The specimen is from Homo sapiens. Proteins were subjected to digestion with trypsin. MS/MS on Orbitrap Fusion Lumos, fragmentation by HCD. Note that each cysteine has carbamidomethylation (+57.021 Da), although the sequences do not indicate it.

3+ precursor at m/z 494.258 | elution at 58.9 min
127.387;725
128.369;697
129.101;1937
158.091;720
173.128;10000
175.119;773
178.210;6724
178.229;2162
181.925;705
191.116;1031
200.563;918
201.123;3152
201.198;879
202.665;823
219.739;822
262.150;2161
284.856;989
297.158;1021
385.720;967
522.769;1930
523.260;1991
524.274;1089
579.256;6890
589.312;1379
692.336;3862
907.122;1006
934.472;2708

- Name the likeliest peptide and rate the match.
  SLAFQK[+114.0429]LGMESR
Estimated probability: 99%

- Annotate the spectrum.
  158.09 → y1-NH3
173.13 → a2
175.12 → y1
201.12 → b2
262.15 → y2
522.77 → y8-H2O²⁺
523.26 → y8-NH3²⁺
579.26 → y5
589.31 → AFQK[+114.0429] internal
692.34 → y6
934.47 → y7

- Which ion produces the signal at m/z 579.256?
  At m/z 579.256 the ion is y5, which denotes the last 5 residues (GMESR), charge 1+.

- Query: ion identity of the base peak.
  That's a2 at m/z 173.128, in other words the first 2 residues (SL), charge 1+, minus CO.

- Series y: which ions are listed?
  y1, y2, y5, y6 and y7.